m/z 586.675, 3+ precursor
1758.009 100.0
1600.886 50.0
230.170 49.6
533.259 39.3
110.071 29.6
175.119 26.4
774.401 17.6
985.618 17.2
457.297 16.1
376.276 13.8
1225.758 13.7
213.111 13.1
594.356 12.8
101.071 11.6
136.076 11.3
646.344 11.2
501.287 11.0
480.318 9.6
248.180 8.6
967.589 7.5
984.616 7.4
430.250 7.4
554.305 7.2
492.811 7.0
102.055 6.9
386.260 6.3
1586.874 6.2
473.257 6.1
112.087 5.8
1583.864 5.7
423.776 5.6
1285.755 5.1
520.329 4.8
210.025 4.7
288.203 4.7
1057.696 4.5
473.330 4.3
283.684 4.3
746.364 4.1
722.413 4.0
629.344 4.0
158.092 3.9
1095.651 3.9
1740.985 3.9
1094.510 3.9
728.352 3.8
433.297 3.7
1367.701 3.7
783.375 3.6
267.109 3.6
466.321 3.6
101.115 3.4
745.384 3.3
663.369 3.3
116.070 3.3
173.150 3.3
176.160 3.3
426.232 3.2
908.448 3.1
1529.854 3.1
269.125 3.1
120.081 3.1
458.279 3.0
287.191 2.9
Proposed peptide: [TMT6plex]-GMDLQPGNALK[TMT6plex]R
P(correct): 0.90
Theoretical neutral mass: 1757.0024 Da
Intensity explained: 47%
Bonds covered: 5 of 11
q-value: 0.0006
Protein match: Leucine-rich repeat-containing protein 47 (LRRC47, Q8N1G4)
Location: 343-354
Marked peaks: immonium Q (101.071), immonium R-NH3 (112.087), y1-NH3 (158.092), y1 (175.119), intact tag (230.170), int. PGN (269.125), b1 (287.191), y7++ (492.811), b3 (533.259), b4 (646.344), b5 (774.401), y7-NH3 (967.589), y7 (984.616), y8-NH3 (1095.651), y9 (1225.758), parent (1758.009)

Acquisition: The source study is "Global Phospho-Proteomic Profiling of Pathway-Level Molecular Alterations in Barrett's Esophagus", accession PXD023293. The sample material stems from Homo sapiens. Conditions of this sample: material: esophageal biopsy; multiplexed: Barrett's esophagus, paired adjacent normal and non-Barrett's control biopsies. Digested with trypsin. Instrument of acquisition: Q Exactive HF-X. The peak lists were processed by MaxQuant, which moves fragments of known charge to their 1+ m/z.